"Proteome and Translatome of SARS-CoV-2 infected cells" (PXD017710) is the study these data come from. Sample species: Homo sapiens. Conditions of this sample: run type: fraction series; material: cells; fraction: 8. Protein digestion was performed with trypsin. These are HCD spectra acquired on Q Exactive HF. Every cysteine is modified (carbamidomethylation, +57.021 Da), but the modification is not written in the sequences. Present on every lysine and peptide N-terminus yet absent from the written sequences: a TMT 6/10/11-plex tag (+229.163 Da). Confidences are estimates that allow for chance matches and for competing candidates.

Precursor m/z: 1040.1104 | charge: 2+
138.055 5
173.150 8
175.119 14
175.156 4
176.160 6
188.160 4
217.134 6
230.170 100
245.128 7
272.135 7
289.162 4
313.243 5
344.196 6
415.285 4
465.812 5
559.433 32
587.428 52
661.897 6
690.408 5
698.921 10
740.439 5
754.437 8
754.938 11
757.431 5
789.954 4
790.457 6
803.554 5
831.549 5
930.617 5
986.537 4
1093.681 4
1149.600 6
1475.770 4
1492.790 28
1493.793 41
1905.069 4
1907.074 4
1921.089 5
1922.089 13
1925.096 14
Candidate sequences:
#1 KPFVYTQGQAVLNR, 99%
PTMs: only the fixed ones
Molecular formula: C90[13C]8H157N23[15N]2O24
Mass error: +1.0 ppm
Explained intensity: 80%
Source protein: Aminopeptidase B (RNPEP, Q9H4A4)
Taxon: Homo sapiens
Precursor neutral mass: 2078.206 Da
Residues whose order the peaks leave open: P2-F3, T6-Q7, V11-L12
Annotated peaks: 175.119: y1, 289.162: y2, 757.431: y7, 986.537: y9, 1149.600: y10, 1492.790: y13, 587.428: b1, 831.549: b3, 930.617: b4, 1093.681: b5, 661.897: b7++, 690.408: b8++, 754.437: b9++, 789.954: b10++, 272.135: y2-NH3, 1475.770: y13-NH3, 559.433: a1, 803.554: a3, 217.134: int(PF-CO), 245.128: int(PF), 344.196: int(PFV), 230.170: tag ion, 754.938: b9++ 13C, 790.457: b10++ 13C, 1493.793: y13 13C